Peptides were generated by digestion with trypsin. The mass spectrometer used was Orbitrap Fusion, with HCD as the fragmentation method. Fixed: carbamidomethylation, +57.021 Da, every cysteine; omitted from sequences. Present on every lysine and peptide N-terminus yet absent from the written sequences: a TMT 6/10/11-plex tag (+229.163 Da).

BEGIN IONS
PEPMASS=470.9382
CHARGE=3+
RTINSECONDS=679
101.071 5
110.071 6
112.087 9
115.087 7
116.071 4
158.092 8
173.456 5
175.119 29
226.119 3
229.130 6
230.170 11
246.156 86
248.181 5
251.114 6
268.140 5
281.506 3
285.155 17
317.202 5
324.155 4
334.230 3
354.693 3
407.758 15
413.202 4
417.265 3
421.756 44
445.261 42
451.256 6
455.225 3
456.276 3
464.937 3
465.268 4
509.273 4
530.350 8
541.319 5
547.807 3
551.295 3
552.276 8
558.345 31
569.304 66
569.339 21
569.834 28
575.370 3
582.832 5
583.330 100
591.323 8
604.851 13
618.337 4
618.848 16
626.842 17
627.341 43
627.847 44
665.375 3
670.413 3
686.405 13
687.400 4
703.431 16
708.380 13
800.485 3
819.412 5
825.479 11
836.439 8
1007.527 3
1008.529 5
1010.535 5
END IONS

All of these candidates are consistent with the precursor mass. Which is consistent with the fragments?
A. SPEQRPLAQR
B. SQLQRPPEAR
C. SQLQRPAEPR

B = SQLQRPPEAR.

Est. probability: 0.99
Peak annotations: 175.119 y_1, 246.156 y_2, 569.304 y_5, 285.155 y_5²⁺, 547.807 y_9²⁺, 317.202 b_1, 445.261 b_2, 558.345 b_3, 686.405 b_4, 421.756 b_5²⁺, 583.330 b_8²⁺, 618.848 b_9²⁺, 158.092 y_1-NH3, 229.130 y_2-NH3, 455.225 y_4-NH3, 551.295 y_5-H2O, 552.276 y_5-NH3, 708.380 y_6-NH3, 354.693 y_6-NH3²⁺, 836.439 y_7-NH3, 541.319 b_3-NH3, 825.479 b_5-NH3, 417.265 a_2, 530.350 a_3, 464.937 precursor-H2O³⁺, 465.268 precursor-NH3³⁺, 324.155 PPE internal, 101.071 immonium Q, 112.087 immonium R-NH3, 230.170 tag ion